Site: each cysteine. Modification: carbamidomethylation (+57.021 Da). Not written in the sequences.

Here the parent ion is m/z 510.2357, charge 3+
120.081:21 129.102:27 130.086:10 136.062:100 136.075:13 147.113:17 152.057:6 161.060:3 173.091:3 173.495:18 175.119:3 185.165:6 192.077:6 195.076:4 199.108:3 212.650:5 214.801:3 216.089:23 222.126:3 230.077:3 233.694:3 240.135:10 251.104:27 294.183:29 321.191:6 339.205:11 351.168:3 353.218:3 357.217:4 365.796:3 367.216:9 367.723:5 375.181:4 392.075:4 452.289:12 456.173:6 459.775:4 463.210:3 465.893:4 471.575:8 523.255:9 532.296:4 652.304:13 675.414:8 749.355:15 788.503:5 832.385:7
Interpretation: EKVIET[Phospho]PENDFK
Confidence in the match: near certain, 99%
Formula: C64H102N15O26P
Calculated monoisotopic mass: 1527.6858 Da
Matched intensity: 39%
Bond coverage: 6 of 11
Taxon: Homo sapiens
Neutral mass: 1527.685 Da
Order taken from the database: E1-V3, I4-T6, N9-D10
Peaks accounted for: 147.113: y1, 294.183: y2, 523.255: y4, 652.304: y5, 749.355: y6, 375.181: y6^2, 357.217: b3, 129.102: y1-H2O, 130.086: y1-NH3, 832.385: y7-H3PO4, 240.135: b2-H2O, 339.205: b3-H2O, 452.289: b4-H2O, 456.173: int. PEND, 120.081: imm. F

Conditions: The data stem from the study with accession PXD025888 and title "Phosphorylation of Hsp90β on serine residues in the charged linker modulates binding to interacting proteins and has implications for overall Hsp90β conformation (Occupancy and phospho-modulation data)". Organism(s): Homo sapiens. Hsp90β immunopurified, SDS-PAGE, trypsin/LysC digestion, SILAC heavy reference mixed 1:1; or miST digestion with TiO2 phosphopeptide enrichment. Orbitrap Fusion, nanoLC C18, PRM or DDA. The spectra were recorded on Orbitrap Fusion.